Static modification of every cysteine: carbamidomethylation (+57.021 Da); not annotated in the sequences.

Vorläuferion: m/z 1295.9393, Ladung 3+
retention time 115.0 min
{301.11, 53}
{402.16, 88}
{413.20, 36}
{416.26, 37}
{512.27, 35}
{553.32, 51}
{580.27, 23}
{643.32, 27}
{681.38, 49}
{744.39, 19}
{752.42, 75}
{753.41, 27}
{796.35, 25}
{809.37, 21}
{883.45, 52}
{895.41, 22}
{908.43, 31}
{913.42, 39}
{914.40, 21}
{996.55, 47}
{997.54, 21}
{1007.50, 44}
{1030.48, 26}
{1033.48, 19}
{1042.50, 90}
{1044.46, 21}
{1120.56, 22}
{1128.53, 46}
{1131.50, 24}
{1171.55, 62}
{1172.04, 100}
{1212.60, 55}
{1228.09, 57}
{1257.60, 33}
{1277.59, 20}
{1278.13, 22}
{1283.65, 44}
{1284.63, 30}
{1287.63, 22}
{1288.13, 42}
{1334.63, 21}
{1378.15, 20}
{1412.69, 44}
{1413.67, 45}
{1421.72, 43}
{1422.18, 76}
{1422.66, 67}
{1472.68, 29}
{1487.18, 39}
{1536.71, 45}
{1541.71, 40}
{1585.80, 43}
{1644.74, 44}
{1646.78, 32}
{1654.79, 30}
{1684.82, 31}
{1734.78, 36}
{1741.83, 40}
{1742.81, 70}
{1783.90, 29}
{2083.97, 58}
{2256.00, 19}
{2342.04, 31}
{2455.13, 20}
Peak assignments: 416.26 is y3, 553.32 is y4, 681.38 is y5, 752.42 is y6, 883.45 is y7, 996.55 is y8, 1212.60 is y10, 1283.65 is y11, 1412.69 is y12, 1541.71 is y13, 1654.79 is y14, 1741.83 is y15, 2083.97 is y18, 1042.50 is y18++, 2342.04 is y21, 1171.55 is y21++, 2455.13 is y22, 1228.09 is y22++, 1277.59 is y23++, 1334.63 is y24++, 1378.15 is y25++, 1487.18 is y27++, 1536.71 is y28++, 1644.74 is y30++, 1742.81 is y32++, 1257.60 is y35+++, 301.11 is b3, 402.16 is b4, 913.42 is b9, 1044.46 is b10, 1131.50 is b11, 1033.48 is y18-H2O++, 580.27 is b6-H2O, 796.35 is b8-H2O, 895.41 is b9-H2O, 413.20 is internal PVSE, 512.27 is internal PVSEV
Proposed sequence: DGQTPVSEVMSSNVISGNPNMSLEEASELMAQHQIR
Certainty: 0.99
PTMs: none | Monoisotopic mass: 3884.7979 Da | Precursor error: -0.5 ppm | Matched intensity: 62% | Observed mass: 3884.796 Da | Order not fixed by the main ion series: G2-Q3, P5-V6, S7-E8, S16-N18, P19-M21, S27-E28, Q34-R36

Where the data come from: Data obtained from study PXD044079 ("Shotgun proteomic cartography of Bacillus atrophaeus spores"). The sample was obtained from Bacillus atrophaeus ATCC 9372. Shotgun proteomics was used to catalogue the proteome of Bacillus atrophaeus spores, a biological indicator used to test decontamination procedures. Four spore protein samples were analysed. Conditions of this sample: strain: ATCC 9372; material: spores; extract: SDS-PAGE single band, trypsin digest. Proteins were proteolysed with trypsin. Note that the instrument was Q Exactive HF.